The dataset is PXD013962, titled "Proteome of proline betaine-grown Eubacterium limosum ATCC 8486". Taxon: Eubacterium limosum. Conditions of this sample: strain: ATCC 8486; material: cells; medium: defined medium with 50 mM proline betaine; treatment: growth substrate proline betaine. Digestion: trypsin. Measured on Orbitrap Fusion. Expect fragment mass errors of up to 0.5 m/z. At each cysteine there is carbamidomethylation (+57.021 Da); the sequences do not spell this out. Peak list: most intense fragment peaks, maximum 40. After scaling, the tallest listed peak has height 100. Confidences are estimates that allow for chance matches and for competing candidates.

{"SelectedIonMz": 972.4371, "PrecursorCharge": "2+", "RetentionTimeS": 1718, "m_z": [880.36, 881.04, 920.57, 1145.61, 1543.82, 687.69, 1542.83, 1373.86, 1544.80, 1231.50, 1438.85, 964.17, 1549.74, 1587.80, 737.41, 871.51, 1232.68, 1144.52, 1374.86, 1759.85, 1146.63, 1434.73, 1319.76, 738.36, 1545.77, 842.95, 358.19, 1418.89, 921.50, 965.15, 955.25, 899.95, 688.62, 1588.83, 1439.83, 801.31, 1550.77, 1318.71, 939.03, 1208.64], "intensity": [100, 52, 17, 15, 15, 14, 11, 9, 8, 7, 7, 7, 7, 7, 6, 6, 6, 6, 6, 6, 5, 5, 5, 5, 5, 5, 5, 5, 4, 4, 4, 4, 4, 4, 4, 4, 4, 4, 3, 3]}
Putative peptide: GQPIDDSSPFYTYDPNK, probability 90%
Modified residues: none
Theoretical neutral mass: 1942.8585 Da
Precursor mass error: +0.6 ppm
Explained intensity: 34%
Measured neutral mass: 1942.860 Da
Order taken from the database: G1-D6, P9-Y11, T12-D14, P15-K17
Annotated peaks:
880.36,y15++ or b9-NH3
1231.50,y10
737.41,y6
1232.68,y10 isotope
1144.52,y9
358.19,y3
1318.71,y11